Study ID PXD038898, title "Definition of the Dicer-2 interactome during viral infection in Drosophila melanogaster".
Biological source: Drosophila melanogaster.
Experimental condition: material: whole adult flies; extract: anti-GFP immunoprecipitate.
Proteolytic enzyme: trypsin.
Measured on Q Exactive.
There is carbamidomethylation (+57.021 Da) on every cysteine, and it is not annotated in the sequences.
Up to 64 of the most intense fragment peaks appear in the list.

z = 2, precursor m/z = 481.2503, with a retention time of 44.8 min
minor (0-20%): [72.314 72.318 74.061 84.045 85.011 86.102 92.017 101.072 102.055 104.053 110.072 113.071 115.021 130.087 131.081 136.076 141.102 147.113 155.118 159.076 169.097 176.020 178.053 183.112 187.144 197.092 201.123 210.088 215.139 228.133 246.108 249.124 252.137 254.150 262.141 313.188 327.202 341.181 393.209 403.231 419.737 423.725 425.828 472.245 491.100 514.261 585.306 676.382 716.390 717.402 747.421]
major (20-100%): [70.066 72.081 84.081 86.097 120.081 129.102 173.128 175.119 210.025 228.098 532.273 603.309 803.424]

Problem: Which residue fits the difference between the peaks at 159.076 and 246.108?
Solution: Subtraction gives 87.032, which matches the residue mass of serine (S) (87.032).

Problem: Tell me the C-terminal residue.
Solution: R, that is, arginine.

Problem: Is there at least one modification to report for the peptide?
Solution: Nope.

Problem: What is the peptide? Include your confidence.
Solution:
1. ASSLAEVER - high

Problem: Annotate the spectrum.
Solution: 72.081 imm V, 84.045 imm E-H2O, 86.097 imm L/I, 102.055 imm E, 131.081 a2, 159.076 b2, 173.128 int SL-CO, 175.119 y1, 183.112 int SL-H2O, 201.123 int SL, 228.098 b3-H2O, 246.108 b3, 341.181 b4-H2O, 393.209 y7-H2O++, 403.231 y3, 472.245 precursor-H2O++, 514.261 y4-H2O, 532.273 y4, 585.306 y5-H2O, 603.309 y5, 716.390 y6, 803.424 y7

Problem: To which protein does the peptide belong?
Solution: Probable U2 small nuclear ribonucleoprotein A' (U2A, Q9V4Q8), residues 219 to 227.

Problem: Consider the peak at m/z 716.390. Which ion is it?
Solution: The ion observed at m/z 716.390 is y6. It represents the last 6 residues (LAEVER), charge 1+.

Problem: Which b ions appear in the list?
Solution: b2 and b3.

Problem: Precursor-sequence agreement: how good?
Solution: The error is -1.6 ppm, given a calculated m/z of 481.2511.